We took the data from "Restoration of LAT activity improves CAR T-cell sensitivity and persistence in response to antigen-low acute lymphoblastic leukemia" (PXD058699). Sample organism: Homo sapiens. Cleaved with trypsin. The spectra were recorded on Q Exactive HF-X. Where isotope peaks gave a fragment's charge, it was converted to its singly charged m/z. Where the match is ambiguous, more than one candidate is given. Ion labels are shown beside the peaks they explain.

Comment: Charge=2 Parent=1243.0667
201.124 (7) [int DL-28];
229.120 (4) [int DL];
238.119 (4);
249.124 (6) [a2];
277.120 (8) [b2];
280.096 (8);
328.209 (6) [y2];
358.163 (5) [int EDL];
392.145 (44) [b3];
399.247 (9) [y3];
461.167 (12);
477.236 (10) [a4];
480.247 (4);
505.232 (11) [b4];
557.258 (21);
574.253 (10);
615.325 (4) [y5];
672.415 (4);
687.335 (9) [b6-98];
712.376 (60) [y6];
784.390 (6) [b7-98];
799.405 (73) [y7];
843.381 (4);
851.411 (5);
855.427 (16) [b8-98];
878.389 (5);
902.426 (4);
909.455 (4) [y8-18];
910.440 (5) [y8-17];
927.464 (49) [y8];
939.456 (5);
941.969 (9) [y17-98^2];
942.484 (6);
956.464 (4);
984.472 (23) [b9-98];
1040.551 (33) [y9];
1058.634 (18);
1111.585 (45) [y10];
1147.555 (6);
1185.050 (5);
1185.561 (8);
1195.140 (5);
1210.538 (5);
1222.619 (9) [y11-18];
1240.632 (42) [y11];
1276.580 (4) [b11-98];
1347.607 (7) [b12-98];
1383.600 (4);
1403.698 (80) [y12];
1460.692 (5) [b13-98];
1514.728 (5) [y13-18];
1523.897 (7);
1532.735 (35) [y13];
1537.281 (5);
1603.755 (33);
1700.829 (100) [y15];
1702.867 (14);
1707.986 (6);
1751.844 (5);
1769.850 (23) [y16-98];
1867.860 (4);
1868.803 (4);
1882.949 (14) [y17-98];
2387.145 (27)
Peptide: FEDLLS(+79.97)PAEYEALQSPSEAFR(+6.02) (0.99)
Mods: phosphorylation on S6 and a heavy SILAC label on R21 | Elemental formula: C102[13C]6H160N25O40P | Calculated monoisotopic mass: 2484.1193 Da | Bonds covered: 15 of 20 | Protein's organism: Homo sapiens